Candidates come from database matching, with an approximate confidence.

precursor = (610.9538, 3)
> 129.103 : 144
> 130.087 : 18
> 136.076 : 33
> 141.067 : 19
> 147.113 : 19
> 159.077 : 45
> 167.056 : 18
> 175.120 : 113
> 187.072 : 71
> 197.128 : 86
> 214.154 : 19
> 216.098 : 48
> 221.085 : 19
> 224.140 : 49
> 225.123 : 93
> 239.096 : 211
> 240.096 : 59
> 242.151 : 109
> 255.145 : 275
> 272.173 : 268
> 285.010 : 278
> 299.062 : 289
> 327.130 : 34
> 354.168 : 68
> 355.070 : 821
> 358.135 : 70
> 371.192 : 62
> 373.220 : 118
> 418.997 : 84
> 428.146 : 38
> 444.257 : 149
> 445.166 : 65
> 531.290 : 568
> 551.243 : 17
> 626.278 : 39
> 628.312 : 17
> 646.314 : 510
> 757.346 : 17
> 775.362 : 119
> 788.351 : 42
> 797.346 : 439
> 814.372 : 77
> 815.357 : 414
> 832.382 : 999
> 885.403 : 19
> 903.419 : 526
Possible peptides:
  QLESQGGDIAGEDSATPR (confidence 99%)
Mods: none; Theoretical neutral mass: 1829.8391 Da; Explained intensity: 70%; Bonds covered: 12 of 17; Measured neutral mass: 1829.840 Da; Order not fixed by the main ion series: Q1-L2, S4-D8
Fragment ions:
141.067: internal SA-H2O
159.077: internal SA
175.120: y1
187.072: internal GE
214.154: a2
216.098: internal SQ
224.140: b2-H2O
225.123: b2-NH3
242.151: b2
255.145: y2-NH3
272.173: y2
354.168: b3-NH3
358.135: internal QGGD
371.192: b3
373.220: y3
444.257: y4
531.290: y5
626.278: b6-NH3
628.312: y6-H2O
646.314: y6
757.346: y7-H2O
775.362: y7
797.346: b8-H2O
814.372: y8-H2O
815.357: b8
832.382: y8
885.403: y9-H2O
903.419: y9

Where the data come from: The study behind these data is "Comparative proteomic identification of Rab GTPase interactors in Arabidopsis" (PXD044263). Sample from Arabidopsis thaliana. Protease used: trypsin. The instrument used was Q Exactive.